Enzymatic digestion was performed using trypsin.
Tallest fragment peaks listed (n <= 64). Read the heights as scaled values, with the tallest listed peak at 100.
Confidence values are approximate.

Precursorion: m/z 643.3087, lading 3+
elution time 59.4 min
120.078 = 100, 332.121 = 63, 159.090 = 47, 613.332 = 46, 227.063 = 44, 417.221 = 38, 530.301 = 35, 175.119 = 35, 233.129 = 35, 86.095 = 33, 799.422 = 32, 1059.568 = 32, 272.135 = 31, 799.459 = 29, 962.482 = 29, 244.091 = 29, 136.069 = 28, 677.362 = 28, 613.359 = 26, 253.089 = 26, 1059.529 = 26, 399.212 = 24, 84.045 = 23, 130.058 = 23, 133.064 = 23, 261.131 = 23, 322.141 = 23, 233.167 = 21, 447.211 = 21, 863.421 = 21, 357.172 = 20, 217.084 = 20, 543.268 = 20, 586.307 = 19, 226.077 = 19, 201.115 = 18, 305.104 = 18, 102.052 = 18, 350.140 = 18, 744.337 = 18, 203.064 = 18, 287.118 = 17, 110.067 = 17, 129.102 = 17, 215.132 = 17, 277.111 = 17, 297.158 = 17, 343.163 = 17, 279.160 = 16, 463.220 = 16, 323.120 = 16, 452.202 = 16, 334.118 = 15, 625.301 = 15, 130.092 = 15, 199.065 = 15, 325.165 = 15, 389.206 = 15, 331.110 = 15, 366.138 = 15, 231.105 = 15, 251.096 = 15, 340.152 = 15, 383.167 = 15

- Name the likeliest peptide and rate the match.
  N[Deamidated]SFLQDVPYWM[Oxidation]LQNR
Probability correct: 0.95

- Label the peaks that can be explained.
  332.121 (b3-H2O) | 159.090 (immonium W) | 417.221 (y3) | 530.301 (y4) | 175.119 (y1) | 86.095 (immonium L/I) | 799.422 (y6-CH4SO) | 272.135 (y2-NH3) | 962.482 (y7-CH4SO) | 399.212 (y3-H2O) | 84.045 (immonium Q-NH3) | 322.141 (a3) | 863.421 (y6) | 350.140 (b3) | 203.064 (b2) | 343.163 (int(QDV)) | 463.220 (b4)

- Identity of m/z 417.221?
  At m/z 417.221 the ion is y3, which denotes the last 3 residues (QNR), charge 1+.